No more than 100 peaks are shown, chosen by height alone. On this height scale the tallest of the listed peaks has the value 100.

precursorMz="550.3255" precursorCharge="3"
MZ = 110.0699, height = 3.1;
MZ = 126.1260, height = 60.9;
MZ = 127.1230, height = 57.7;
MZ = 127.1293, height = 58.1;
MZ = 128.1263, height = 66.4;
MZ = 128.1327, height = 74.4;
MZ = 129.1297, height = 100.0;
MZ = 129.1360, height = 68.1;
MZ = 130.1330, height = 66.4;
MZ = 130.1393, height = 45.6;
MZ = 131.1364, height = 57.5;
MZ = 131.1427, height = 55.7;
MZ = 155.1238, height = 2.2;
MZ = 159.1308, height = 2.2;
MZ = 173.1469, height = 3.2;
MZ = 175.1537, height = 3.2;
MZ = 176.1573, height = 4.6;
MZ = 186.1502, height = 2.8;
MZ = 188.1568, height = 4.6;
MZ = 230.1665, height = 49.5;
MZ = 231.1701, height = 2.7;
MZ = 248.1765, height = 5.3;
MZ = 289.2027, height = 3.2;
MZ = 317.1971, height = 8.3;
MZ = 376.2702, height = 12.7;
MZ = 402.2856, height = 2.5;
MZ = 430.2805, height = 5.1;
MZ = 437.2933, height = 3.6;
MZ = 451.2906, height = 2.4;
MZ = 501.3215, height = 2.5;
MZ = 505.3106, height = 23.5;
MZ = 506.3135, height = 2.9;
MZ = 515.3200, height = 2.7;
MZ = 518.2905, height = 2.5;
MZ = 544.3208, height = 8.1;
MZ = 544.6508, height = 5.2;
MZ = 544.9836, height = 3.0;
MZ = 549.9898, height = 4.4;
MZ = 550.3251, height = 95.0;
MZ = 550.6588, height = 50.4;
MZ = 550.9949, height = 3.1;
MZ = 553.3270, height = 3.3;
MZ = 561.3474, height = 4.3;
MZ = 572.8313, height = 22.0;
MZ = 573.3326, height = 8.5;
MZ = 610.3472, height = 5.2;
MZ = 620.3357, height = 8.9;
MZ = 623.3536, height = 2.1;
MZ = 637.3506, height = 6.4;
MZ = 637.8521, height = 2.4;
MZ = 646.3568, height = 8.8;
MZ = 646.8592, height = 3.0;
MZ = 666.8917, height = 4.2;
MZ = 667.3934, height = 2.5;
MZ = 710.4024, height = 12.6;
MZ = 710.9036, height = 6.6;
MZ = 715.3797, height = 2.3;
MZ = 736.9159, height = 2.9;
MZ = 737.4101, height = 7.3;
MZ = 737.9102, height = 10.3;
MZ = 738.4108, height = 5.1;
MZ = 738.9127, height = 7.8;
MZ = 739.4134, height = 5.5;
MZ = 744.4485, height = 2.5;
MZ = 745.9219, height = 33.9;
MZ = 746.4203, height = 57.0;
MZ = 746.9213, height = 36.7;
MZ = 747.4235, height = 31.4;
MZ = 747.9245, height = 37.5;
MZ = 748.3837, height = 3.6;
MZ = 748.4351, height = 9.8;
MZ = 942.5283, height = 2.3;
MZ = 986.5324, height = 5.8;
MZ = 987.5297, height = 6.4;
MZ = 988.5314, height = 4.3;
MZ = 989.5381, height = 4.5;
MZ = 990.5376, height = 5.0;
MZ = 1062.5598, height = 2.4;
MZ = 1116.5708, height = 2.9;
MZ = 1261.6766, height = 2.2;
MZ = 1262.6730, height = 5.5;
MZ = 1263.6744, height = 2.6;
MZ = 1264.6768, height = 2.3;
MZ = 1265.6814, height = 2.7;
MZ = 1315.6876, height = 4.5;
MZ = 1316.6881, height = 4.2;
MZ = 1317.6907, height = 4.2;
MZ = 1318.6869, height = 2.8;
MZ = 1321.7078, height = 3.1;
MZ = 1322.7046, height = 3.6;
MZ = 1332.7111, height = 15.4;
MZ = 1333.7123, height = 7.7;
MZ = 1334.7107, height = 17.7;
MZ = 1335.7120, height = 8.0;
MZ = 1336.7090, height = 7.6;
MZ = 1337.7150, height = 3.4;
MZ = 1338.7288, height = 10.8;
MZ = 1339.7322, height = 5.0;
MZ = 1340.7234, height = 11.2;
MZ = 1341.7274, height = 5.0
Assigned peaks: 376.27: y1 +K[+229.1629]; 505.31: y2 +E; 620.34: y3 +D; 553.33: y5^2+ +K[+229.1629]Q; 610.35: y6^2+ +N; 666.89: y7^2+ +L; 317.20: b1 +[+229.1629]-S; 430.28: b2 +L; 544.32: b3 +N; 451.29: b4^2+ +K[+229.1629]; 515.32: b5^2+ +Q; 572.83: b6^2+ +D; 637.35: b7^2+ +E; 289.20: a1; 402.29: a2; 550.33: prec^3+; 715.38: int. NK[+229.1629]QD; 230.17: tag ion; 126.13: reporter; 127.12: reporter; 127.13: reporter; 128.13: reporter; 128.13: reporter; 129.13: reporter; 129.14: reporter; 130.13: reporter; 130.14: reporter; 131.14: reporter; 131.14: reporter; 231.17: tag ion isotope; 506.31: y2 isotope; 550.66: prec^3+ isotope; 550.99: prec^3+ 2nd isotope; 573.33: b6^2+ isotope; 637.85: b7^2+ isotope; 667.39: y7^2+ isotope
Peptide matches:
* [+229.1629]-SLNK[+229.1629]QDEK[+229.1629] [99%]
Share of listed intensity explained: 68%
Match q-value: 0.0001
Species: Mus musculus
Observed mass: 1647.955 Da

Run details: Sample from Mus musculus. Recorded for this sample: run type: fraction series; material: striatum; mixed conditions: vehicle + L-dopa and sitagliptin + L-dopa; fraction: fraction 01. Proteins were digested with trypsin. Acquired on Orbitrap Exploris 240 with HCD.